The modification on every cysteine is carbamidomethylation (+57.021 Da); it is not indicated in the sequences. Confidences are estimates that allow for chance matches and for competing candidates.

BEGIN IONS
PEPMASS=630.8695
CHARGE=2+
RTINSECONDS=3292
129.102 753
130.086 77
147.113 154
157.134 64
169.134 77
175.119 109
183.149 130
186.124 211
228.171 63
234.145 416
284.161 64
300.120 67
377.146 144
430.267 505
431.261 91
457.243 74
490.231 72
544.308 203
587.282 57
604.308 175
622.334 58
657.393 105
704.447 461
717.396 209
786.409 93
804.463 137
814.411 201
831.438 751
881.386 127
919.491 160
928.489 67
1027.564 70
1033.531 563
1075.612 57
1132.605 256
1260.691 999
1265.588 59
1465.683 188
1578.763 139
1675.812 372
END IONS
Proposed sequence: GKEELPPLHLK
Confidence: highly likely, 90%
Bonds covered: 3 of 10
Interpreted peaks:
  129.102 y1-H2O
  704.447 y6
  186.124 b2
  147.113 y1
  130.086 y1-NH3
  1075.612 y9
Likely interfering peptide: KVNDFINPVSK (2+, m/z 630.85): b2 228.171, y2 234.145, y4 430.267, b4 457.243, y5 544.308, b5 604.308, y6 657.393, b6 717.396, y7 804.463, b7 831.438, y8 919.491, b8 928.489, b9 1027.564, y9 1033.531, y10 1132.605

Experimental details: Sample conditions: organism: Cuerna striata; material: spermatostyles (pooled from several males); extract: SDS-PAGE gel slice, in-gel tryptic digest; fraction: gel slice 2. Enzyme used for proteolysis: trypsin. Data were collected on Orbitrap Fusion Lumos.